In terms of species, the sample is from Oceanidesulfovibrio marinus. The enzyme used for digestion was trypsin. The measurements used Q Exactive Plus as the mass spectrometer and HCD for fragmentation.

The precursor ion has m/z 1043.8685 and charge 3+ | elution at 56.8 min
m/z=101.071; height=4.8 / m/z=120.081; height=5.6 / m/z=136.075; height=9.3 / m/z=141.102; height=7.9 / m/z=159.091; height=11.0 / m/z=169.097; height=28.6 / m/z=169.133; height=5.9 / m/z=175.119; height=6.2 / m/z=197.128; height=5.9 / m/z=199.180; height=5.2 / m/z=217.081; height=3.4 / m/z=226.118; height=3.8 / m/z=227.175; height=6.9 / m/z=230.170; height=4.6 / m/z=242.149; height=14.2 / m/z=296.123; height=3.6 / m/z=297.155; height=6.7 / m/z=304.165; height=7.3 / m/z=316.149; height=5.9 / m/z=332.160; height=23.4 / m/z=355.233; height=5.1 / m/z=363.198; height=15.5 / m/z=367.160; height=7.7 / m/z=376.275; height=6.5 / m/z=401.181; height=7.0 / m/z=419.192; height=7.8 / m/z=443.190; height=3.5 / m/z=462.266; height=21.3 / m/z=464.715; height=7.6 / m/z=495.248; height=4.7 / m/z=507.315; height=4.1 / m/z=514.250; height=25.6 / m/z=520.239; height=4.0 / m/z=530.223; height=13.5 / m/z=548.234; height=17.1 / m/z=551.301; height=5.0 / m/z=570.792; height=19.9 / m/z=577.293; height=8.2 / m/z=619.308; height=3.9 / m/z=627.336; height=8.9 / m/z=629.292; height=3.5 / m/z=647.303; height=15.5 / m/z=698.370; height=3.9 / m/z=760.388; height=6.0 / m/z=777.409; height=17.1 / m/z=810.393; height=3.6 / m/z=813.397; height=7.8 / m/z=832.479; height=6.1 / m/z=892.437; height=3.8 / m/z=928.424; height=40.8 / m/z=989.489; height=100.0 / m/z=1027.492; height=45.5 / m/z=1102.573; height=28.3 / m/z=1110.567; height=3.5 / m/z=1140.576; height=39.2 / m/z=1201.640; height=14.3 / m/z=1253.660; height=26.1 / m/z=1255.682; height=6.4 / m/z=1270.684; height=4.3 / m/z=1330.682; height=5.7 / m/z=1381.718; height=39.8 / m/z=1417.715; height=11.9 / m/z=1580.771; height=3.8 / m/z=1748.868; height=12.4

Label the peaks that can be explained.
y1 +R (175.119), y3 +ST (363.198), y4 +V (462.266), y5 +D (577.293), y7 +TV (777.409), y8 +D (892.437), y9 +P (989.489), y9++ (495.248), y10 +L (1102.573), y11 +V (1201.640), y12 +E (1330.682), y13 +S (1417.715), y14 +Y (1580.771), y16 +PA (1748.868), b3 +(tmt)-GYT (551.301), b4 +F (698.370), b5 +D (813.397), b6 +D (928.424), b7 +V (1027.492), b8 +L (1140.576), b9 +L (1253.660), b10 +Q (1381.718), y7-NH3 (760.388), internal PA-CO (141.102), internal PA (169.097), internal LL-CO (199.180), internal SE (217.081), internal QP (226.118), internal LL (227.175), internal LQ (242.149), internal QPA (297.155), internal SEV (316.149), internal PAY (332.160), internal LLQ (355.233), internal PAYS (419.192), internal PAYSE (548.234), internal PAYSEV (647.303), imm. Q (101.071), imm. F (120.081), imm. Y (136.075), cleaved tag (230.170)

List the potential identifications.
(tmt)-GYTFDDVLLQPAYSEVLPDTVDVSTR - 0.99

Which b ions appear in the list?
b3, b4, b5, b6, b7, b8, b9 and b10.

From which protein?
Inosine-5'-monophosphate dehydrogenase (guaB, A0A6P1ZEJ9), residues 8 to 33.

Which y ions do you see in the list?
y1, y3, y4, y5, y7, y8, y9, y10, y11, y12, y13, y14 and y16.